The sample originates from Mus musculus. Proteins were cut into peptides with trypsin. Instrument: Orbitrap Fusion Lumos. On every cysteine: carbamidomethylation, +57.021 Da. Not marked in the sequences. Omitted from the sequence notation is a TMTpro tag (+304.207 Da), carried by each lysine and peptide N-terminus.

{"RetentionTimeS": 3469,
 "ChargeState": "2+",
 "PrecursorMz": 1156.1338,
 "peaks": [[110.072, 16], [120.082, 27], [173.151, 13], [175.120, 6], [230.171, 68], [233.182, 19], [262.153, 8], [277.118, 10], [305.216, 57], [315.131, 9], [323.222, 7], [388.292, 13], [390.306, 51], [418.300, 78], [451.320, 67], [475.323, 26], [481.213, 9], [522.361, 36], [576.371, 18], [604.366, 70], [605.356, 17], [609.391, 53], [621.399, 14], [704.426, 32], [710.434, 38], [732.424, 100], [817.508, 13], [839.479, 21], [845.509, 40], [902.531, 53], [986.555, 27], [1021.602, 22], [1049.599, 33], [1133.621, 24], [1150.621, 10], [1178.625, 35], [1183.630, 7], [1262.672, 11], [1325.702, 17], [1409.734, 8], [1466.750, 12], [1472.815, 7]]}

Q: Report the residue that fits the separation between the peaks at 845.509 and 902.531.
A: The gap is 57.022, which matches glycine (G), residue mass 57.021.

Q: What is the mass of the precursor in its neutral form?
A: 2310.253 Da, which is the difference m/z − 1.00728 multiplied by 2.

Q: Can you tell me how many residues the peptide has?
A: Length: 15 residues.

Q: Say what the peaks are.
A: 451.320 [y1], 522.361 [y2], 609.391 [y3], 710.434 [y4], 839.479 [y5], 986.555 [y6], 1133.621 [y7], 1262.672 [y8], 1409.734 [y9], 1466.750 [y10], 418.300 [b1], 475.323 [b2], 604.366 [b3], 732.424 [b4], 845.509 [b5], 902.531 [b6], 1049.599 [b7], 1325.702 [b9], 390.306 [a1], 576.371 [a3], 704.426 [a4], 817.508 [a5], 1021.602 [a7], 277.118 [internal FE], 315.131 [internal GEQ], 481.213 [internal GFEF], 120.082 [immonium F], 305.216 [tag ion]

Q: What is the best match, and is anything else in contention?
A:
#1 LGEQLGFEFFETSAK (0.99)

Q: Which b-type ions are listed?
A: b1, b2, b3, b4, b5, b6, b7 and b9.

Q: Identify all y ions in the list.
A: y1, y2, y3, y4, y5, y6, y7, y8, y9 and y10.

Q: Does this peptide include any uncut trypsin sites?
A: Zero.